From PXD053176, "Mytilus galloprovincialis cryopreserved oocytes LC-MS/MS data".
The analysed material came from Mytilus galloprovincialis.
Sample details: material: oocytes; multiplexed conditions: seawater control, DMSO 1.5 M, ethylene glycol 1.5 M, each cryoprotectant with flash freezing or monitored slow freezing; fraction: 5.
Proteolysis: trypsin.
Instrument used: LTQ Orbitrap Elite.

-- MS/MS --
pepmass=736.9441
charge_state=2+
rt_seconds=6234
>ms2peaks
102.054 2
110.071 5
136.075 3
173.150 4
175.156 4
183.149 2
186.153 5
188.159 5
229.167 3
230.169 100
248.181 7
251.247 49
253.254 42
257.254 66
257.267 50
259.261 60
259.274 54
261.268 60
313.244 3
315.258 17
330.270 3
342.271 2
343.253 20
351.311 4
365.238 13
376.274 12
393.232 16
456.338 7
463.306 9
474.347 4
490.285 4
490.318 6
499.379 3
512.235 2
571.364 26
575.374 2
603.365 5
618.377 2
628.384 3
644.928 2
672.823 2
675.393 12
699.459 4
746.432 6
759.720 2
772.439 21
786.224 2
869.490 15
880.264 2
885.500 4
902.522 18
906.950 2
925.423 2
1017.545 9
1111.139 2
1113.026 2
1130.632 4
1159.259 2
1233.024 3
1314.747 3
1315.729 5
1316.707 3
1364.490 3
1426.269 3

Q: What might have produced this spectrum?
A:
1) [+229.1629]-ILN[+0.9840]GVAGQNK[+229.1629] - 99%

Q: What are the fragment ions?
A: 376.274 = y1, 490.318 = y2, 618.377 = y3, 675.393 = y4, 746.432 = y5, 902.522 = y7, 1017.545 = y8, 1130.632 = y9, 343.253 = b1, 456.338 = b2, 571.364 = b3, 628.384 = b4, 885.500 = y7-17, 315.258 = a1, 230.169 = tag ion